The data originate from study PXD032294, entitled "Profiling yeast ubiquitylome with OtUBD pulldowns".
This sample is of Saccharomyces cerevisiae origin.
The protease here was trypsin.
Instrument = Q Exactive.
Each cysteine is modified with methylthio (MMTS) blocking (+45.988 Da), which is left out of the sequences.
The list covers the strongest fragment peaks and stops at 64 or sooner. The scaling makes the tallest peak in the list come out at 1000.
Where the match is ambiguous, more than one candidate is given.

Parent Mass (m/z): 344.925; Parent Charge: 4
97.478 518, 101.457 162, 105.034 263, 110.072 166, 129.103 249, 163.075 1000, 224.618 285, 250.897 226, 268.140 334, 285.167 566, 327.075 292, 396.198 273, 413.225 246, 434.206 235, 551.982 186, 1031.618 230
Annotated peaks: y7²⁺ = 434.206, b2 +QR = 285.167, b3 +Q = 413.225, b2-NH3 = 268.140, b3-NH3 = 396.198, imm H = 110.072
Top candidate: QRQPPETNHNR
Conf.: 90%
Modifications: none; Calculated mass: 1375.6705 Da; Matched intensity: 35%; Bonds covered: 3 of 10; Source protein: Probable phosphatase PSR2 (PSR2, Q07949); Position in protein: 20-30; Protein's organism: Saccharomyces cerevisiae; Observed mass: 1375.671 Da; Order taken from the database: Q1-R2, P5-R11